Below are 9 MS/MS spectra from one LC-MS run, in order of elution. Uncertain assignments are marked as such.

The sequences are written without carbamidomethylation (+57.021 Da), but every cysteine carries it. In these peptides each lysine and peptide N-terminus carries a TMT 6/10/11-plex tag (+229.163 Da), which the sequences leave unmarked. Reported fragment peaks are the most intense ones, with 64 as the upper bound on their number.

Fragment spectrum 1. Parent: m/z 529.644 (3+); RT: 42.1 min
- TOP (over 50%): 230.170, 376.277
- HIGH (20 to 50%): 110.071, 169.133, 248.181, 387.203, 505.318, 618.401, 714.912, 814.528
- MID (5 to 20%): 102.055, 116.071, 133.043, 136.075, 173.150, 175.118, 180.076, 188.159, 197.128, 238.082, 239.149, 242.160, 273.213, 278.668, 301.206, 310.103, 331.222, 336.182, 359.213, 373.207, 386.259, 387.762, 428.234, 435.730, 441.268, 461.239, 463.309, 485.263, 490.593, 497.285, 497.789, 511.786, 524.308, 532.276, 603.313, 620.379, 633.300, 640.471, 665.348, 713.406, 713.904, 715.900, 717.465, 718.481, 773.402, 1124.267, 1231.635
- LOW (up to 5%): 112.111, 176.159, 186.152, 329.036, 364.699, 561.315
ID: unidentified

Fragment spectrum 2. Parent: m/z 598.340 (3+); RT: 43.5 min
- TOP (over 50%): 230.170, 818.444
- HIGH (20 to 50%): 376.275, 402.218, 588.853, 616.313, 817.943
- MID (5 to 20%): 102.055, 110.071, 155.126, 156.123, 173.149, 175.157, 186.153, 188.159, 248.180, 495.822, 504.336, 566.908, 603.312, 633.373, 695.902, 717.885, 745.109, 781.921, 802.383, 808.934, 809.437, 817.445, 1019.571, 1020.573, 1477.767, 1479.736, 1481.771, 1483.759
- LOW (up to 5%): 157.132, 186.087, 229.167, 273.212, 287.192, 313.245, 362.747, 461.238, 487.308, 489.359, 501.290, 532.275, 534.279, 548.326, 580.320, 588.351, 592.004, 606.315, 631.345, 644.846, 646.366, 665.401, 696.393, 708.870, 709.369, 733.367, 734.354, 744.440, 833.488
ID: GDGFVDEARLQK (weak)
Annotation:
ion	m/z
E immonium	102.055
whole tag	230.170
b(1)	287.192
y(1)	376.275
b(2)	402.218
y(6)++	487.308
y(2)	504.336
b(4)	606.315
y(10)++	696.393
b(11)++	709.369
b(6)-H2O	802.383

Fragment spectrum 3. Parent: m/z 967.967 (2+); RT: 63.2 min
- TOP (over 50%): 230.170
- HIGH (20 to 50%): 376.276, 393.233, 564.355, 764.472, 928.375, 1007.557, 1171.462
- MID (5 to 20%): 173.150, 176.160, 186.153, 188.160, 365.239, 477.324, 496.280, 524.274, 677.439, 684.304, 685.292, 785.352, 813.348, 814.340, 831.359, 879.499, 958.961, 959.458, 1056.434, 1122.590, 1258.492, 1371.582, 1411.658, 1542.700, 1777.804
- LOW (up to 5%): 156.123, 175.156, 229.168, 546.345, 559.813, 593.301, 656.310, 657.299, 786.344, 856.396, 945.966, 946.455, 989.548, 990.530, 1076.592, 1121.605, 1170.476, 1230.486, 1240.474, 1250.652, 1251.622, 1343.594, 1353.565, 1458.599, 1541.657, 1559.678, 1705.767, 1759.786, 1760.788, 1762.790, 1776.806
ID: unidentified

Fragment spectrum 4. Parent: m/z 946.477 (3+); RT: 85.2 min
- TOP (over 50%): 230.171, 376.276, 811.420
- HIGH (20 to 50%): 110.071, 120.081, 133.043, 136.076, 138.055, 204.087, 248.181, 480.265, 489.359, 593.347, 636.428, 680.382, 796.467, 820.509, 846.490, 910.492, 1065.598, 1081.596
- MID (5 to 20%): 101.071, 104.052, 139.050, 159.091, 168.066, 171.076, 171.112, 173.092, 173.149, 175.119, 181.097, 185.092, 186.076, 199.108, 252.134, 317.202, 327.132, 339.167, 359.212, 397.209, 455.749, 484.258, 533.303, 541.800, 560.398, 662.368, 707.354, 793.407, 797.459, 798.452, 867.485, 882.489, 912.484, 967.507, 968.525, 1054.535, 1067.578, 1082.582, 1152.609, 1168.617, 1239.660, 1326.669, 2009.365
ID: none found

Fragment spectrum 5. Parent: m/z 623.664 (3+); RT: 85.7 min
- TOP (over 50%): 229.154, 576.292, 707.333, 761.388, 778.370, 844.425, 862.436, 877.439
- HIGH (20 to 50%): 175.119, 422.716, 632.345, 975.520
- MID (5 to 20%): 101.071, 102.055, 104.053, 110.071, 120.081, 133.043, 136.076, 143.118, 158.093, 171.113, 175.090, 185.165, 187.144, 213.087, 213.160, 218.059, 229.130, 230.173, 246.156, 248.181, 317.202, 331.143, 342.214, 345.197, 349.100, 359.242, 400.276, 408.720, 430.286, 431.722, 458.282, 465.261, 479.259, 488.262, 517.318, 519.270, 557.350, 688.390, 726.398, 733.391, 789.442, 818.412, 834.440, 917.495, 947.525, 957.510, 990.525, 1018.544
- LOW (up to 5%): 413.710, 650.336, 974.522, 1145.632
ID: no reliable match

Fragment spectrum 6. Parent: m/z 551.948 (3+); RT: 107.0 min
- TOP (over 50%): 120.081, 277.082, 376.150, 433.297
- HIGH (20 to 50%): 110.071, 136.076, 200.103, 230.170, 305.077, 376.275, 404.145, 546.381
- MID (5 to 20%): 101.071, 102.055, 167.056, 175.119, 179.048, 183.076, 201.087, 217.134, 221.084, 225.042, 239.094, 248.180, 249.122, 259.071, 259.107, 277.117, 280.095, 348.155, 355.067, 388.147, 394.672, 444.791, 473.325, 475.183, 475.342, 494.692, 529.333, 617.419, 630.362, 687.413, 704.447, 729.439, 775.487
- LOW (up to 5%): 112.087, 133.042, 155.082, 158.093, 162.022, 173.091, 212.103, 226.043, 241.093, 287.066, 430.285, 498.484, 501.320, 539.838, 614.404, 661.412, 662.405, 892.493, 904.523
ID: not identified

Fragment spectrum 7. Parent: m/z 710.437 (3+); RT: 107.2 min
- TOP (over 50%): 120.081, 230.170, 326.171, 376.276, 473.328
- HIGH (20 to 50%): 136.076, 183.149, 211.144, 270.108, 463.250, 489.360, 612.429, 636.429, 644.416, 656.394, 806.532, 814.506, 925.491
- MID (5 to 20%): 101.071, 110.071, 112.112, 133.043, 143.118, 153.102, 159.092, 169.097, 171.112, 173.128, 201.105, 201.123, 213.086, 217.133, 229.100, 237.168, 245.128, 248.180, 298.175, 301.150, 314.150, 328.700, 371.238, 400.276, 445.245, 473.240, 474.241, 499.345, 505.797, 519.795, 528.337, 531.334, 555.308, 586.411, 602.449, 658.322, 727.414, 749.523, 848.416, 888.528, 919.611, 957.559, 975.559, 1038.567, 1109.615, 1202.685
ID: LSTLPFSLNIPMLPK (strong)
Molecular formula: C95[13C]8H171N19[15N]2O24S; Share of listed intensity explained: 35%; Backbone bonds with an ion: 8 of 14; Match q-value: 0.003; Protein: Apolipoprotein B (APOB, A0A8I3S4D1)
Annotation:
ion	m/z
F immonium	120.081
whole tag	230.170
y(2)++	237.168
y(1)	376.276
LPFS internal	445.245
y(2)	473.328
b(3)	531.334
y(3)	586.411
b(4)	644.416
y(5)	814.506
b(6)	888.528
b(7)-H2O	957.559
b(9)	1202.685

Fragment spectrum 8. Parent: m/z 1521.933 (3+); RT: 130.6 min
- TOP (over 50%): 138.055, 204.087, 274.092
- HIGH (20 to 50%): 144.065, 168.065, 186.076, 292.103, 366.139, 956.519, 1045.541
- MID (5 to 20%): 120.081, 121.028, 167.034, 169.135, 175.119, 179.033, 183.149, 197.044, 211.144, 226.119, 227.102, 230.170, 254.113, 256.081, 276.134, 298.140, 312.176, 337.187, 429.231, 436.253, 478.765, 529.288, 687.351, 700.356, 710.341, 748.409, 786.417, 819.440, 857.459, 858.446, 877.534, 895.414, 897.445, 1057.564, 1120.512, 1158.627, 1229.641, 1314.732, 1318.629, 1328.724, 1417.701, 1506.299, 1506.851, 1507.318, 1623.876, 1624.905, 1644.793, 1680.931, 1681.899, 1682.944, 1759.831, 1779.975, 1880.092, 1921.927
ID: not identified

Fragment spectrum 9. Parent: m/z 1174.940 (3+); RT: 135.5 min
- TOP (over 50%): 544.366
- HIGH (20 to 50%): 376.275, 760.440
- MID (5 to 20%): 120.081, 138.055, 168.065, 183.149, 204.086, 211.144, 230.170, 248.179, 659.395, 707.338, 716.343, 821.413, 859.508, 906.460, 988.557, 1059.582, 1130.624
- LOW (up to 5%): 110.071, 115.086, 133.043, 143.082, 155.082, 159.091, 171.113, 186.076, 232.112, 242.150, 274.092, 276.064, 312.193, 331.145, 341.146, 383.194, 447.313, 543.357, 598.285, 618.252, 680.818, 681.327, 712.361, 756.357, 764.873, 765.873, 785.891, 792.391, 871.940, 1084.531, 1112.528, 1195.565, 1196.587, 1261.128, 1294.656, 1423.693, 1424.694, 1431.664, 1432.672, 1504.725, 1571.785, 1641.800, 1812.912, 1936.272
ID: none found

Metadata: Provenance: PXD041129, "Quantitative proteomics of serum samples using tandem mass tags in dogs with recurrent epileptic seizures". The sample was sourced from Canis lupus. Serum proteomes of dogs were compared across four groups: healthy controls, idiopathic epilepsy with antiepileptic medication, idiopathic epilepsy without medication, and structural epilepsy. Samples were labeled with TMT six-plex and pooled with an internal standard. Experimental condition: material: serum. Protein cleavage by trypsin. The instrument was Q Exactive.